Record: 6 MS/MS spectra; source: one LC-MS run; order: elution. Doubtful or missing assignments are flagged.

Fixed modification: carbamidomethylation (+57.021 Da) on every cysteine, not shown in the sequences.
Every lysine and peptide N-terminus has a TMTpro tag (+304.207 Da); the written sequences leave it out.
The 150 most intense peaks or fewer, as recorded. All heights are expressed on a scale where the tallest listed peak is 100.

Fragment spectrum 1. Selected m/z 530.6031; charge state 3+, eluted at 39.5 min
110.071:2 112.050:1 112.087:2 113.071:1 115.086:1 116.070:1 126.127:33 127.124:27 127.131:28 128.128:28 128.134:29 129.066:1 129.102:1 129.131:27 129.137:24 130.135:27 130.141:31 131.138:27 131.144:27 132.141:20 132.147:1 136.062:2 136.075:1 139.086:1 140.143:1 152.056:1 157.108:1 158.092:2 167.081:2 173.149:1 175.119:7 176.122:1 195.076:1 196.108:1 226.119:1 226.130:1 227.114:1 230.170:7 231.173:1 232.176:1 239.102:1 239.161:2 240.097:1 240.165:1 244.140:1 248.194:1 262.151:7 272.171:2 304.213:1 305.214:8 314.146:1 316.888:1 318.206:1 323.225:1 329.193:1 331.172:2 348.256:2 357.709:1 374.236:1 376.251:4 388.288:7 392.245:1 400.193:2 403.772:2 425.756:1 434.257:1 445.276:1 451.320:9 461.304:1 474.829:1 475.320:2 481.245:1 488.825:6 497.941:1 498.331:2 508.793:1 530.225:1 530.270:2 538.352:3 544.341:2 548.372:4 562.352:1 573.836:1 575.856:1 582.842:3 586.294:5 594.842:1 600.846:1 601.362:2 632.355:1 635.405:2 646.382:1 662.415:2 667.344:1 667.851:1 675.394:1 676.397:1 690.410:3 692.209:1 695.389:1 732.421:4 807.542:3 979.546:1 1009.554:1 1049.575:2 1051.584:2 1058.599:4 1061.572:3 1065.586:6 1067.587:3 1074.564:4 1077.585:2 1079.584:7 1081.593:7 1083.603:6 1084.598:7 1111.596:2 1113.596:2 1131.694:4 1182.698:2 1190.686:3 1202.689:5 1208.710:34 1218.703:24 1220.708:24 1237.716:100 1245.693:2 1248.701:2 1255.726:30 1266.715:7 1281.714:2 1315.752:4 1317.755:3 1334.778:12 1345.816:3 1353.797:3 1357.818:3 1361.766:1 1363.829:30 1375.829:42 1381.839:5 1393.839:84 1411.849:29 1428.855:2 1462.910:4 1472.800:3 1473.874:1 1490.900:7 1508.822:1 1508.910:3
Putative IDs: {"AVSKS[Phospho]S[Phospho]SR": 0.35, "AVS[Phospho]KSS[Phospho]SR": 0.25, "AVS[Phospho]KS[Phospho]SSR": 0.05, "AVSKS[Phospho]SS[Phospho]R": 0.05}
The peaks do not settle the modification site.
Fragment ions (top candidate): Imm-R-NH3 112.087, tag reporter 126.127, tag reporter 127.124, tag reporter 127.131, tag reporter 128.128, tag reporter 128.134, tag reporter 129.131, tag reporter 129.137, tag reporter 130.135, tag reporter 130.141, tag reporter 131.138, tag reporter 131.144, tag reporter 132.141, tag reporter 132.147, y(1)-H2O 157.108, y(1)-NH3 158.092, y(1) 175.119, y(1) isotope 176.122, y(2)-H2O 244.140, y(2) 262.151, cleaved tag 305.214, y(3)-H3PO4 331.172, a(1) 348.256, b(1) 376.251, b(2) 475.320, b(4)-H2O++ 488.825, prec-H3PO4+++ 497.941, b(3)-H2O 544.341, b(3) 562.352

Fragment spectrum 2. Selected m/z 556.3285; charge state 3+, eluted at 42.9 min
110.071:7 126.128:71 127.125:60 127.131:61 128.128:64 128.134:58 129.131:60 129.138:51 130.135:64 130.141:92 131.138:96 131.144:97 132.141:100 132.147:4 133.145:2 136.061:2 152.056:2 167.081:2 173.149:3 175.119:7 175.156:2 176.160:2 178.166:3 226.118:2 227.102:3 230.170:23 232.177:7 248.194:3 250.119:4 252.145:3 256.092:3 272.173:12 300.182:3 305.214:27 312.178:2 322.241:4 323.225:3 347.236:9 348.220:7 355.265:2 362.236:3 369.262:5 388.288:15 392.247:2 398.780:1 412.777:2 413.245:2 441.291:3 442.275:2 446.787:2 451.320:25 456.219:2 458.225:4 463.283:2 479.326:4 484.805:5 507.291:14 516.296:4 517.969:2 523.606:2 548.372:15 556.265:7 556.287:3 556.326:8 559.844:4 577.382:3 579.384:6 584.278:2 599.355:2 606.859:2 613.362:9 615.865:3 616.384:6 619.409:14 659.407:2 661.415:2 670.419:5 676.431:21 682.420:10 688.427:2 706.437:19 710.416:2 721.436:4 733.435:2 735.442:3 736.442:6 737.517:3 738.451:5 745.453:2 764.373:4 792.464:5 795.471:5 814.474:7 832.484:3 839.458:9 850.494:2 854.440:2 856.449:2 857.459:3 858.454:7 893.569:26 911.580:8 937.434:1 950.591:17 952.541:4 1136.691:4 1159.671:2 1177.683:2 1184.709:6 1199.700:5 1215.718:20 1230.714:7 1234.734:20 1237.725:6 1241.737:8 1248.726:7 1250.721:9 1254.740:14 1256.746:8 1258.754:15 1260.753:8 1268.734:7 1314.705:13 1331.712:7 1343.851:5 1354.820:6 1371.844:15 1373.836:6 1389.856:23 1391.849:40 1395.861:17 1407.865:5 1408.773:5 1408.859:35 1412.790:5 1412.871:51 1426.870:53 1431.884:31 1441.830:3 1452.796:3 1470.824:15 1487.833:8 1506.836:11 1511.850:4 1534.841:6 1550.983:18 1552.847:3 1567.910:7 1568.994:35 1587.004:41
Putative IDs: {"FHRSVMGPK": 0.50}
Fragment ions: Imm-H 110.071, tag reporter 126.128, tag reporter 127.125, tag reporter 127.131, tag reporter 128.128, tag reporter 128.134, tag reporter 129.131, tag reporter 129.138, tag reporter 130.135, tag reporter 130.141, tag reporter 131.138, tag reporter 131.144, tag reporter 132.141, tag reporter 132.147, tag reporter 133.145, y(1) 451.320, y(2) 548.372, y(8)-H2O++ 599.355, y(4) 736.442, b(3) 745.453, b(4)-H2O 814.474, b(4) 832.484, y(8) 1215.718

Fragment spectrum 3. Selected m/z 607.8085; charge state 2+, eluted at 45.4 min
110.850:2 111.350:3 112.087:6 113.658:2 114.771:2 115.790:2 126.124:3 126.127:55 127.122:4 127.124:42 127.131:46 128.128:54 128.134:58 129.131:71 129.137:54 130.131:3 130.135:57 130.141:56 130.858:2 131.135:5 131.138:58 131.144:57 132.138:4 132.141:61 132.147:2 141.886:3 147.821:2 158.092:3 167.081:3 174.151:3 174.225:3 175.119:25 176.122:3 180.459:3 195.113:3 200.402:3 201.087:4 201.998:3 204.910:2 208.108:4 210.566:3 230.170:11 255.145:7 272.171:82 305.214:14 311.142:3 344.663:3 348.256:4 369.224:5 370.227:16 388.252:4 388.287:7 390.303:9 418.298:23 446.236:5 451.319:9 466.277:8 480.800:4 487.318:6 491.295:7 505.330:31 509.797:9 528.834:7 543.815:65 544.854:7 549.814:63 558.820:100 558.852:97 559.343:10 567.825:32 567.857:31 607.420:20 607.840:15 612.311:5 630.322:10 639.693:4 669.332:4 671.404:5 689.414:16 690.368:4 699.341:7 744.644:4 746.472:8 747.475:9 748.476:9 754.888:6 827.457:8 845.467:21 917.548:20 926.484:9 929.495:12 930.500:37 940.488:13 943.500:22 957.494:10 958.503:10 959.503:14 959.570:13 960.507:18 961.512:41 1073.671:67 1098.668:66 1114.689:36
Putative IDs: {"LSPSSS[Phospho]PR": 0.65, "LSPS[Phospho]SSPR": 0.10}
The peaks do not settle the modification site.
Fragment ions (top candidate): Imm-R-NH3 112.087, tag reporter 126.124, tag reporter 126.127, tag reporter 127.122, tag reporter 127.124, tag reporter 127.131, tag reporter 128.128, tag reporter 128.134, tag reporter 129.131, tag reporter 129.137, tag reporter 130.131, tag reporter 130.135, tag reporter 130.141, tag reporter 131.135, tag reporter 131.138, tag reporter 131.144, tag reporter 132.138, tag reporter 132.141, tag reporter 132.147, y(1)-NH3 158.092, y(1) 175.119, y(1) isotope 176.122, y(2)-NH3 255.145, y(2) 272.171, cleaved tag 305.214, a(1) 390.303, b(1) 418.298, b(2)-H2O 487.318, b(2) 505.330, prec-H3PO4++ 558.820, y(6)-H3PO4 612.311, b(4)-H2O 671.404, b(4) 689.414, y(7)-H3PO4 699.341, b(6)-H3PO4 845.467

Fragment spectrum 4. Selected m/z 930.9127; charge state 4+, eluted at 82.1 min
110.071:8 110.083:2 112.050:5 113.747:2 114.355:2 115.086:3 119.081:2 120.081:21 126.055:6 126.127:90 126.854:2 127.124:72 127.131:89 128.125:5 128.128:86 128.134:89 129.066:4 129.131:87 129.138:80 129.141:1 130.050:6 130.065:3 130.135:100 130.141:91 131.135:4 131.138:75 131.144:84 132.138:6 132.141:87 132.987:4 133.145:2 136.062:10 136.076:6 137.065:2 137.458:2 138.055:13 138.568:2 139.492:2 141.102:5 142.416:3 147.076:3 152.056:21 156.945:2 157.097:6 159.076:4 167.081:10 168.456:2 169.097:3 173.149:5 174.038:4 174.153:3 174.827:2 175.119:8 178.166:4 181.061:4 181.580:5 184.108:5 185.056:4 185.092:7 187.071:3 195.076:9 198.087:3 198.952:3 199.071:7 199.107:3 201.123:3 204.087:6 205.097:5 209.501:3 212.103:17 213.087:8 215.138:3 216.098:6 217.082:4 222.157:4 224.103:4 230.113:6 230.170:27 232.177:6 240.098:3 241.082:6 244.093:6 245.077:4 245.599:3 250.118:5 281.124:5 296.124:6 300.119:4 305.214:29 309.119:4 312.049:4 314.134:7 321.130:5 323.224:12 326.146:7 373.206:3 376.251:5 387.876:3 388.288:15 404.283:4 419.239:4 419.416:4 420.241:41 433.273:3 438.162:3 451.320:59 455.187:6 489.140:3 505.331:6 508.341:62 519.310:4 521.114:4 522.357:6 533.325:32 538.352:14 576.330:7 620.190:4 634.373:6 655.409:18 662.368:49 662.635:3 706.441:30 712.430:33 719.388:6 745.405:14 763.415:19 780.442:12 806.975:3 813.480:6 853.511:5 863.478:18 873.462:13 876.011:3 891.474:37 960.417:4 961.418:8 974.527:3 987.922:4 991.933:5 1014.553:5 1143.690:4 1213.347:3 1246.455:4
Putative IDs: no reliable match

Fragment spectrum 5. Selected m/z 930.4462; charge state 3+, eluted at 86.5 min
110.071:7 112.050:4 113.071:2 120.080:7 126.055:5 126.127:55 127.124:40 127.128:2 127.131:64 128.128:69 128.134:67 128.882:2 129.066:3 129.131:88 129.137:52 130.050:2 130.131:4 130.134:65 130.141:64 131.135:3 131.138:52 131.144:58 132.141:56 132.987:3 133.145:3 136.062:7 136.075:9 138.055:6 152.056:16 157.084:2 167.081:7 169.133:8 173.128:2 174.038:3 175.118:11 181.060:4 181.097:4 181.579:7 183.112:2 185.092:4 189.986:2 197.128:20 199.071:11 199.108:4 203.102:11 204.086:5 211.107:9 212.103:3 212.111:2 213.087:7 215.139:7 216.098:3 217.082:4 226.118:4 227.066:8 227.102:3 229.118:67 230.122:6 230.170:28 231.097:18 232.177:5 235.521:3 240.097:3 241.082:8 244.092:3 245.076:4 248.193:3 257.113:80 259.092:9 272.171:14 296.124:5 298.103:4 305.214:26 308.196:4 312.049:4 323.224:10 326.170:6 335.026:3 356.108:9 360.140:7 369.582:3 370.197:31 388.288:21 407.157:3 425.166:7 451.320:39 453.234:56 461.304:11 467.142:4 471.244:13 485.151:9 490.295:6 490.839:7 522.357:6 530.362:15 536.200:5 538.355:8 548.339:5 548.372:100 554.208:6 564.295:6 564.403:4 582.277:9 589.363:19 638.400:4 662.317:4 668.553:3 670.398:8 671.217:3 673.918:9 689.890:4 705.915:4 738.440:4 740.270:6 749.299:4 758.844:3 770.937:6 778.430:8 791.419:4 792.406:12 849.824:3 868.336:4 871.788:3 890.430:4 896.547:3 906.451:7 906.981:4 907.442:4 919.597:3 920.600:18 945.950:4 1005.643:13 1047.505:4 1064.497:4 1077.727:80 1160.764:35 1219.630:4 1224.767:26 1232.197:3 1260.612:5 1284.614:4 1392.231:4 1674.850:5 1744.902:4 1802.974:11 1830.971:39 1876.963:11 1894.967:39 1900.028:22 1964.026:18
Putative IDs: no reliable match

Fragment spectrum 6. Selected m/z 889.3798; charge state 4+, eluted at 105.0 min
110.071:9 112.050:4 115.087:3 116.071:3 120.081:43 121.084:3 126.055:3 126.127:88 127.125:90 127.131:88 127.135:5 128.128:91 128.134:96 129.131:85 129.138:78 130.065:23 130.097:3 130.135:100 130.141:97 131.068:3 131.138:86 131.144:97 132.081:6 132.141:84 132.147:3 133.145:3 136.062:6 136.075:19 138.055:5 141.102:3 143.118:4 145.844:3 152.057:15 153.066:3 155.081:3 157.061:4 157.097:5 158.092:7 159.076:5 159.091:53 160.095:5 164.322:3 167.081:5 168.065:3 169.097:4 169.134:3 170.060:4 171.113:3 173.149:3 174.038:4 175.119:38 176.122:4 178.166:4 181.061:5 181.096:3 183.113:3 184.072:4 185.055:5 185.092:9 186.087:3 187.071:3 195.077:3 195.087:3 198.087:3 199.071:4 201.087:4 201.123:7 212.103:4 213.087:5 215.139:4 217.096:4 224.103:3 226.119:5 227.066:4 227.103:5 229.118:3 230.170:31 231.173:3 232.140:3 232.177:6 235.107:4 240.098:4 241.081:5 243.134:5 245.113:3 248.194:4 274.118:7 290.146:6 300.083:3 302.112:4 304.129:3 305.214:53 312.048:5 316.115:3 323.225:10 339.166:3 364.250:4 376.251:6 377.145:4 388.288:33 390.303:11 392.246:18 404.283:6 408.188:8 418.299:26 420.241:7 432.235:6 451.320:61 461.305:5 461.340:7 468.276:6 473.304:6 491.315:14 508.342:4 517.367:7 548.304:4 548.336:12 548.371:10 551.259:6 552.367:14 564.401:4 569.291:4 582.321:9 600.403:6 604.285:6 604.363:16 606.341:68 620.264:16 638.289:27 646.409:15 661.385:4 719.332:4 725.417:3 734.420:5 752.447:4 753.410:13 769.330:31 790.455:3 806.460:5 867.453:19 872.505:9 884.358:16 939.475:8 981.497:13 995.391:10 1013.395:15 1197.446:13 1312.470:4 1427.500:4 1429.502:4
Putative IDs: no peptide assigned

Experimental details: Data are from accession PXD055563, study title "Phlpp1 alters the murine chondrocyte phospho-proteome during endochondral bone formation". Species of origin: Mus musculus. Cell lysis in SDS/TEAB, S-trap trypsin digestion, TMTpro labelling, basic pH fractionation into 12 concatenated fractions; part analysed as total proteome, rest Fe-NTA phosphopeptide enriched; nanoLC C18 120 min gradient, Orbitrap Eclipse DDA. Sample conditions: material: chondrocytes; extract: phosphopeptide enriched (Fe-NTA); fraction: 09. Protein digestion was performed with trypsin.